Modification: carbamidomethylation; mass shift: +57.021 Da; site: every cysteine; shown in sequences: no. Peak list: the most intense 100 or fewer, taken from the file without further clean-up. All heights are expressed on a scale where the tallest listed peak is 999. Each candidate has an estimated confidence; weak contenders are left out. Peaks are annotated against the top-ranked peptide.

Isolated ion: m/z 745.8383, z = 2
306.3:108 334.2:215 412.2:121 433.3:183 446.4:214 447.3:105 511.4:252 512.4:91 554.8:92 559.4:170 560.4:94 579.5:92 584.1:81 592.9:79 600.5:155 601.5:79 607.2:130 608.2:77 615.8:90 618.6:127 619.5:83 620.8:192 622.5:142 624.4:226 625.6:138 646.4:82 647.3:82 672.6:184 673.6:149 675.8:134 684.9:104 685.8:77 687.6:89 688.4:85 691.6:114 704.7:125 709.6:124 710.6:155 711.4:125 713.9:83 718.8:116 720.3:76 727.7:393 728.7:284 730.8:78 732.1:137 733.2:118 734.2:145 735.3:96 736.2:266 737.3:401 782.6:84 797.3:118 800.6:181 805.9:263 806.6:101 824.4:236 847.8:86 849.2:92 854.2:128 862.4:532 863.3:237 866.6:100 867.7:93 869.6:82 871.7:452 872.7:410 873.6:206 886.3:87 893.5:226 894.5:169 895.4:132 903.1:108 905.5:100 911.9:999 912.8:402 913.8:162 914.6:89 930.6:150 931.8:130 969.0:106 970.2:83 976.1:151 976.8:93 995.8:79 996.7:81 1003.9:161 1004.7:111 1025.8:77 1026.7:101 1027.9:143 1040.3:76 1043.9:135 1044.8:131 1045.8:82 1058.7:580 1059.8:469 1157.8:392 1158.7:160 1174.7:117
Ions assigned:
1058.7: y_9
1059.8: y_9 isotope
1157.8: y_10
824.4: y_7
334.2: b_2
672.6: y_11 2+
433.3: b_3
1158.7: y_10 isotope
622.5: y_5
709.6: y_6
306.3: a_2
782.6: b_6
869.6: b_7
Possible sequences:
* FWVFSDSGDQFR (confidence 99%)
Chemical formula: C70H91N17O20; Mass error: -0.4 ppm; Bonds covered: 6 of 11; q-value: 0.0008; Stretches of unproven order: F4-S5, G8-R12

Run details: Taxonomy: Selaginella moellendorffii. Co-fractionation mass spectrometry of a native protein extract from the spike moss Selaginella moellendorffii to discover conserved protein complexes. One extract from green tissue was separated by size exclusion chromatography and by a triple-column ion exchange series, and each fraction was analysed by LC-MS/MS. Sample details: run type: fraction series; material: green tissue; extract: native protein extract, size exclusion chromatography; fraction: SEC fraction 30. The proteins had been digested by trypsin. Instrument for these spectra: Orbitrap Fusion Lumos. Fragment m/z values are accurate only to about 0.5.